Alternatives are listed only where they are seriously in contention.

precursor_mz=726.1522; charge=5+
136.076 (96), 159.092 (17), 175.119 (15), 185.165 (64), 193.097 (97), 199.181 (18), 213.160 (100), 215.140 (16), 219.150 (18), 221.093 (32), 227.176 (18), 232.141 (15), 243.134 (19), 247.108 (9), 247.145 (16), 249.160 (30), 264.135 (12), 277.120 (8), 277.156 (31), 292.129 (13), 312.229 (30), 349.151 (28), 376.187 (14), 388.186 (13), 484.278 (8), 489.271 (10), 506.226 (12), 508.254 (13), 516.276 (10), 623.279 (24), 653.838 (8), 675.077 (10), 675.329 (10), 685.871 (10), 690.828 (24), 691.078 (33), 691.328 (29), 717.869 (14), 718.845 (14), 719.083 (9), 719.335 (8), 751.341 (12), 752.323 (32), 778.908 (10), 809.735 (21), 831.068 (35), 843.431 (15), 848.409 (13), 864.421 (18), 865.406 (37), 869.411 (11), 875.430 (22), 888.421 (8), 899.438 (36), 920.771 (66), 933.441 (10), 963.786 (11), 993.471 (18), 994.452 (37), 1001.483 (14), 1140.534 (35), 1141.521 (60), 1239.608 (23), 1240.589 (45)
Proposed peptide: GYQYLLEPGDFRHWNEWGAFQPQM(+15.99)QSLRR with an M+1 precursor
Estimated probability: 60%
Runners-up: GYQYLLEPGDFRHWN(+0.98)EWGAFQPQM(+15.99)QSLRR (25%); another sequence or form (15%)
A deamidated peptide is hard to tell from a heavier isotope of the unmodified one.
Measured neutral mass: 3625.725 Da (M+1 peak)
Annotated peaks, assuming the first: 136.08 immonium Y | 159.09 immonium W | 175.12 y1 | 193.10 a2 | 221.09 b2 | 349.15 b3 | 484.28 y8-CH4SO++ | 516.28 y8++ | 653.84 y10++ | 685.87 y12-CH4SO++ | 717.87 y12++ | 843.43 y14-CH4SO++ | 875.43 y14++ | 994.45 b16-H2O++

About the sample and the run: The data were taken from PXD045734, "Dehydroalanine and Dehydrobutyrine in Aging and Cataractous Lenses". Taxon: Homo sapiens. Sample conditions: material: lens fiber cells; extract: urea-insoluble fraction; lens region: cortex. Protease for the digest: trypsin. MS2 spectra: HCD, acquired on Q Exactive.